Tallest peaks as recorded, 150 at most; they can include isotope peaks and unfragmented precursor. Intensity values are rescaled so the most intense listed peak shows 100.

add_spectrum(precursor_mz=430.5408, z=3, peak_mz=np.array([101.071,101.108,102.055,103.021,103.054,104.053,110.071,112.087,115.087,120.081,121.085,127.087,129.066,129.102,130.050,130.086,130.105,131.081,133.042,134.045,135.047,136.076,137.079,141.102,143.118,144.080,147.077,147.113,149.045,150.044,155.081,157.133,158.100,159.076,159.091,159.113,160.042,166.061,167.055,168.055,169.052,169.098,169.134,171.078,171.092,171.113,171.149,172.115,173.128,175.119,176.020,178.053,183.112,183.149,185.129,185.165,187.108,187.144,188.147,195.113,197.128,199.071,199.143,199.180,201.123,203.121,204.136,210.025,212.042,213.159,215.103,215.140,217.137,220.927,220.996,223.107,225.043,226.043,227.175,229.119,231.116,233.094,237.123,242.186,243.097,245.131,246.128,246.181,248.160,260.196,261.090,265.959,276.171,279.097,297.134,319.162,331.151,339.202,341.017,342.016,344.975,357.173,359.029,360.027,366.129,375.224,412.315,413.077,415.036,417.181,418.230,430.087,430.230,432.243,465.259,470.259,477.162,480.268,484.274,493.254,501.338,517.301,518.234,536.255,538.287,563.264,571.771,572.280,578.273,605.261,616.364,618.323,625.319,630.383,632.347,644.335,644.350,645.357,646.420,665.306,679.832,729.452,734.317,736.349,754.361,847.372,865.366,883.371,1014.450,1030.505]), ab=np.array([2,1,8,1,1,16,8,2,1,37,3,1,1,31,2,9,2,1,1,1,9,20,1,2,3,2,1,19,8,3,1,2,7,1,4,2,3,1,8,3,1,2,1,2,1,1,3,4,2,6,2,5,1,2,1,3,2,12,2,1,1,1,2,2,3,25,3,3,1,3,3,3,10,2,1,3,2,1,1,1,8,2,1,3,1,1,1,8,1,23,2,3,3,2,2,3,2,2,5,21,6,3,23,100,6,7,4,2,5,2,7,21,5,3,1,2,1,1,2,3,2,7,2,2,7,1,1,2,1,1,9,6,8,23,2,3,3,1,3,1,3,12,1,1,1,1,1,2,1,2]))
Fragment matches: 101.108 Imm-K, 102.055 Imm-E, 104.053 Imm-M, 120.081 Imm-F, 121.085 Imm-F isotope, 129.102 y1-H2O, 130.086 y1-NH3, 130.105 y1-H2O isotope, 136.076 Imm-Y, 137.079 Imm-Y isotope, 147.113 y1, 242.186 y2-H2O, 260.196 y2, 276.171 b2, 366.129 int. SYD, 375.224 y3, 477.162 int. MEES, 536.255 b4, 538.287 y4, 563.264 y9-NH3++, 571.771 y9++, 625.319 y5, 734.317 b6-H2O, 736.349 y6-H2O, 754.361 y6, 1014.450 y8
ID: FKMEESYDLK
Match confidence: secure, 99%
Modified residues: none
Monoisotopic mass: 1288.6009 Da
Precursor mass error: -0.3 ppm
Backbone bonds with an ion: 8 of 9
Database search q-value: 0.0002
Stretches of unproven order: M3-E4

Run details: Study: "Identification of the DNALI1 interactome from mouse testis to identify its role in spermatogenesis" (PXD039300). The material is from Mus musculus. Experimental condition: material: testis; genotype: Dnali1 knockout; treatment: anti-DNALI1 immunoprecipitation; extract: anti-DNALI1 immunoprecipitate; method: Orbitrap Fusion HCD DDA. Proteolysis: trypsin. Fragment peaks have been charge-reduced to 1+ wherever their charge could be determined.